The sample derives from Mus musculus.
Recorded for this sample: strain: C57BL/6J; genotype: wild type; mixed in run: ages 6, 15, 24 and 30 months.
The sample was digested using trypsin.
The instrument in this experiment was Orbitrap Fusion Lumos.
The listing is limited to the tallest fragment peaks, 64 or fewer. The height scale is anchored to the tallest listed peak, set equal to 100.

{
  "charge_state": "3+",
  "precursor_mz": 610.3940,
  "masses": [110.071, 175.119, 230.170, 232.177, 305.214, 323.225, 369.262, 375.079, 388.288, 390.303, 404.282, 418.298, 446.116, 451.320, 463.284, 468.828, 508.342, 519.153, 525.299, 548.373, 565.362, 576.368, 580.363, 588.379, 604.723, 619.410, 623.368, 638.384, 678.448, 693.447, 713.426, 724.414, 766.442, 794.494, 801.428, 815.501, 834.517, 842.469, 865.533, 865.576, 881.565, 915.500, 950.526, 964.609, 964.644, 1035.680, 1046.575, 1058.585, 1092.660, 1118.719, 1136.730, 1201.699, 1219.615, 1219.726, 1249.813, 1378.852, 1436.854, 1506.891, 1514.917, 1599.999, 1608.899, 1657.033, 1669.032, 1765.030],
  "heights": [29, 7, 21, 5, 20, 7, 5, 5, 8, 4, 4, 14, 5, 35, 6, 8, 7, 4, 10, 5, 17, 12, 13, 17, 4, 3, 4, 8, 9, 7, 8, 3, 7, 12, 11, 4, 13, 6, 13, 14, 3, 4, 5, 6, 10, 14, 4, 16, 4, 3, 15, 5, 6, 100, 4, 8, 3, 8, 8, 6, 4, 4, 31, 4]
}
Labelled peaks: y1 +K[TMTpro] = 451.32 | y2 +E = 580.36 | y3 +I = 693.45 | y4 +T = 794.49 | y5 +A = 865.53 | y6 +V = 964.61 | y7 +Q = 1092.66 | b1^2 +[TMTpro]-K[TMTpro] = 369.26 | b2 +Q = 865.58 | b3 +V = 964.64 | b4 +A = 1035.68 | b5 +T = 1136.73 | b6 +I = 1249.81 | b7 +E = 1378.85 | b5-18 = 1118.72 | precursor-17^3 = 604.72 | intact tag = 305.21
Matches:
* [TMTpro]-K[TMTpro]QVATIEK[TMTpro] - 99%
Modified residues: a TMTpro tag on the N-terminus, a TMTpro tag on K1 and a TMTpro tag on K8
Monoisotopic mass: 1828.1604 Da
Matched intensity: 28%
Cleavages seen: 7 of 7
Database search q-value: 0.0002
Measured neutral mass: 1828.160 Da
Stretches of unproven order: none